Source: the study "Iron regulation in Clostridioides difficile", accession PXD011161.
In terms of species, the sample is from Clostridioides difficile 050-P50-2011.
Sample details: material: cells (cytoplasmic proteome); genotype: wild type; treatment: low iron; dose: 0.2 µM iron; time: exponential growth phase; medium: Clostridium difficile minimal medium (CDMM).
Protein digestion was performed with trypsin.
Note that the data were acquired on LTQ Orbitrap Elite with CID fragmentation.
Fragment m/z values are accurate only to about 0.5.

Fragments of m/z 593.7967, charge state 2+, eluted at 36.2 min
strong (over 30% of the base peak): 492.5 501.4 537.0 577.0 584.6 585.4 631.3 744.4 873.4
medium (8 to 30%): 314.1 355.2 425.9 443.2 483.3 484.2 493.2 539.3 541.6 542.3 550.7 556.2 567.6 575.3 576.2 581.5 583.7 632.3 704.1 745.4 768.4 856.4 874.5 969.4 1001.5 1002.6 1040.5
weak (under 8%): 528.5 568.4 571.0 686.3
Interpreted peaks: y5+ = 631.3 | y6+ = 744.4 | y7+ = 873.4 | y9++ = 537.0 | prec-H2O++ = 584.6 | y8++ = 501.4 | y4+ = 484.2 | y7+ isotope = 874.5 | y8+ = 1001.5 | y3+ = 355.2 | y6+ isotope = 745.4 | y8+ isotope = 1002.6 | b5-NH3+ = 539.3 | y5+ isotope = 632.3 | y7-NH3+ = 856.4 | b4+ = 443.2 | b9+ = 1040.5 | b8+ = 969.4 | b3+ = 314.1 | b5+ = 556.2 | b6-NH3+ = 686.3
Best hit: NAQELFEHAK 0.99
Molecular formula: C52H79N15O17
Calculated mass: 1185.5778 Da
Precursor error: +0.9 ppm
Observed mass: 1185.579 Da
Residues the ladder does not order: none